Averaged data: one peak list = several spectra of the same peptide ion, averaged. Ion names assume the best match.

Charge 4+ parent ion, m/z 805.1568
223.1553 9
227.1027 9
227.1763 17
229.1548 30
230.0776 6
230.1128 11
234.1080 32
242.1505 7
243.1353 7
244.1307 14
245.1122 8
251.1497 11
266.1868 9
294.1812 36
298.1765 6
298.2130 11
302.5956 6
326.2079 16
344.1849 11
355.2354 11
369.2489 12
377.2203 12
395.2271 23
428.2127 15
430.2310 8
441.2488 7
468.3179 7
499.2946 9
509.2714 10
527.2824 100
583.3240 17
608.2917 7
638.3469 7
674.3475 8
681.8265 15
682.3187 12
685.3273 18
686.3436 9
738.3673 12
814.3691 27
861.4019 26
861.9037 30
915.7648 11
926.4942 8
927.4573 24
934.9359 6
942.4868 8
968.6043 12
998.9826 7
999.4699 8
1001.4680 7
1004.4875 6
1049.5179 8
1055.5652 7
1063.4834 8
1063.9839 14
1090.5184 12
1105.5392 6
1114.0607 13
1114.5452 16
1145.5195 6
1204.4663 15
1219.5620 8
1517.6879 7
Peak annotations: 234.1080 is y3 +TGG; 430.2310 is y5 +PV; 527.2824 is y6 +P; 674.3475 is y7 +F; 227.1763 is b2 +LL; 298.2130 is b3 +A; 369.2489 is b4 +A; 468.3179 is b5 +V; 1049.5179 is b20²⁺; 1114.0607 is b21²⁺ +E; 509.2714 is y6-H2O; 1105.5392 is b21-NH3²⁺; 242.1505 is int(AAV); 294.1812 is int(PPV); 298.1765 is int(PVT); 355.2354 is int(LAAV); 395.2271 is int(PPVT); 441.2488 is int(FPPV); 1114.5452 is b21²⁺ M+1
Peptide call: LLAAVNQTLVSFDHSLTDGDEVAFFPPVTGG 0.90
Mods: none
Theoretical neutral mass: 3216.5979 Da
Cleavages seen: 10 of 30
Order not shown by the fragments: N6-D20, V22-F24, P27-V28, T29-G31

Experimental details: Origin (species): Escherichia coli. Note that fragmentation was by HCD.